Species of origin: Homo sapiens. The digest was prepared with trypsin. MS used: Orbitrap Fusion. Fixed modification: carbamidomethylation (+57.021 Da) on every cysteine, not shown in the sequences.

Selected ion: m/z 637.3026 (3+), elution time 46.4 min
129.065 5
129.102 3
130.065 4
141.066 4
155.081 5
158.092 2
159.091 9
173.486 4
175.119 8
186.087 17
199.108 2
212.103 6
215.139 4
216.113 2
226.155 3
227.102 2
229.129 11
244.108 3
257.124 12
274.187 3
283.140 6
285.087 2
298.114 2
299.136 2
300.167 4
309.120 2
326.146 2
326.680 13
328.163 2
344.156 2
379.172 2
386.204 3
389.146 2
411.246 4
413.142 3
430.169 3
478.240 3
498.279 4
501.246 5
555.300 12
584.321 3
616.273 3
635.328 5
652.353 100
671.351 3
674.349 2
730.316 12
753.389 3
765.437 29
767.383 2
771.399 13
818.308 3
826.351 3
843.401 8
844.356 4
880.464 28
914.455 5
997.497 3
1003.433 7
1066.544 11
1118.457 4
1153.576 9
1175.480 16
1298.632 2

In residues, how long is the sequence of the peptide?
The peptide has 21 residues.

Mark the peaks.
129.065 is b2, 155.081 is int PG, 158.092 is a3, 159.091 is Imm-W, 175.119 is y1, 186.087 is b3, 229.129 is a4, 257.124 is b4, 274.187 is y2, 300.167 is a5, 326.680 is y6++, 328.163 is b5, 379.172 is int PGSH, 389.146 is int SWD, 411.246 is y3, 478.240 is int PGSHV, 498.279 is y4, 555.300 is y5, 635.328 is y6-NH3, 652.353 is y6, 765.437 is y7, 826.351 is b12-H2O, 844.356 is b12, 880.464 is y8, 1066.544 is y9, 1153.576 is y10

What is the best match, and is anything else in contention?
AGGAASGGGGNSWDLPGSHVR (prob. 99%)

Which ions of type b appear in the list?
b2, b3, b4, b5 and b12.

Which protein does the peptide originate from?
Ribose-5-phosphate isomerase (RPIA, P49247), residues 22 to 42.

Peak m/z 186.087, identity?
The ion observed at m/z 186.087 is b3. It represents the first 3 residues (AGG), charge 1+.